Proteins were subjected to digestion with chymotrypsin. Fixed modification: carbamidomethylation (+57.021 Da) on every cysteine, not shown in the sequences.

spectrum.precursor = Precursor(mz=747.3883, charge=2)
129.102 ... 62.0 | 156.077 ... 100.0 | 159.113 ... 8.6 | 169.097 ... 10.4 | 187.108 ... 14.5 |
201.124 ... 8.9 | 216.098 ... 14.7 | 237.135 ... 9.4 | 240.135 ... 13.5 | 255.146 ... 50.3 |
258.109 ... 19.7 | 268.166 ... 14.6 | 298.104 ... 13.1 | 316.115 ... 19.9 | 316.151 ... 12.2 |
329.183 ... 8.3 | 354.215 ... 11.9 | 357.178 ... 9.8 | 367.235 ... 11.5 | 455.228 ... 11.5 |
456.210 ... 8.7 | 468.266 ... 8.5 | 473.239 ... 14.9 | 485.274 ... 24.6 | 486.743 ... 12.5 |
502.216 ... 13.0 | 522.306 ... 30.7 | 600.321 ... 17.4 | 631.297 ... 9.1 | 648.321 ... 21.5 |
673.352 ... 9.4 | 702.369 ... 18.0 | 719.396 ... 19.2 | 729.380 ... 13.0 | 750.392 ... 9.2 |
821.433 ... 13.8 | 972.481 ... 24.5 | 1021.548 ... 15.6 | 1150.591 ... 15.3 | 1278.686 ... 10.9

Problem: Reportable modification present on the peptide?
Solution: Modifications to report: none.

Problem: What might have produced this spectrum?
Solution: NTKESLANNPAVVH
Conf.: 0.99

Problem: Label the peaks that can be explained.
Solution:
| m/z | ion |
|---|---|
| 156.08 | y1 |
| 169.10 | PA internal |
| 201.12 | SL internal |
| 216.10 | b2 |
| 237.14 | y2-H2O |
| 255.15 | y2 |
| 268.17 | PAV internal |
| 354.22 | y3 |
| 367.24 | PAVV internal |
| 455.23 | b4-H2O |
| 456.21 | b4-NH3 |
| 473.24 | b4 |
| 486.74 | b9^2 |
| 522.31 | y5 |
| 673.35 | b6 |
| 750.39 | y7 |
| 821.43 | y8 |
| 972.48 | b9 |
| 1021.55 | y10 |
| 1150.59 | y11 |
| 1278.69 | y12 |

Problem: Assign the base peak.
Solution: The annotation at m/z 156.077 is y1, which stands for the last residue (H), charge 1+.